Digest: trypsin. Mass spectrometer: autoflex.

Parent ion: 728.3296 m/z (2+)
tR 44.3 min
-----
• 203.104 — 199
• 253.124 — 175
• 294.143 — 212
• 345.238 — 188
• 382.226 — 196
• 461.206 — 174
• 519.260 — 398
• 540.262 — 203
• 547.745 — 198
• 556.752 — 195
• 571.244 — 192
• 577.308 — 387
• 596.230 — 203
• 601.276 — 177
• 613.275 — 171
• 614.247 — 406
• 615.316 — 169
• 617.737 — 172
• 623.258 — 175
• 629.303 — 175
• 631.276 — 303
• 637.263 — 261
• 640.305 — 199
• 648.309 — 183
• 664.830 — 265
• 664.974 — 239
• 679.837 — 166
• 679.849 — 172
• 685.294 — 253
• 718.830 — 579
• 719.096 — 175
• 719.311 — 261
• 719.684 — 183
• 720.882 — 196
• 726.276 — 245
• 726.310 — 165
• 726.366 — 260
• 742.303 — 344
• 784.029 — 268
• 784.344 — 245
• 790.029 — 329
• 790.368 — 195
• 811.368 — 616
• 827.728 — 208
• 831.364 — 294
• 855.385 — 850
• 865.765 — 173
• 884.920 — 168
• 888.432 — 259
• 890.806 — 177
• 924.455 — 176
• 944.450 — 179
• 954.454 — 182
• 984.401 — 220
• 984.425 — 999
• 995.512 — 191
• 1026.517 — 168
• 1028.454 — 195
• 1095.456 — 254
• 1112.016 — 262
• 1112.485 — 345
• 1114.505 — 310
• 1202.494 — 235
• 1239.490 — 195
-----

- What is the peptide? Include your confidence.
  ETLQELQC[+57.0215]FC[+57.0215]K
Probability correct: 0.99

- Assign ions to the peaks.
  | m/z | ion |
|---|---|
| 614.247 | y_4 |
| 742.303 | y_5 |
| 855.385 | y_6 |
| 984.425 | y_7 |
| 1112.485 | y_8 |
| 556.752 | y_8(2+) |
| 601.276 | b_5 |
| 596.230 | y_4-18 |
| 1095.456 | y_8-17 |
| 547.745 | y_8-18(2+) |
| 203.104 | a_2 |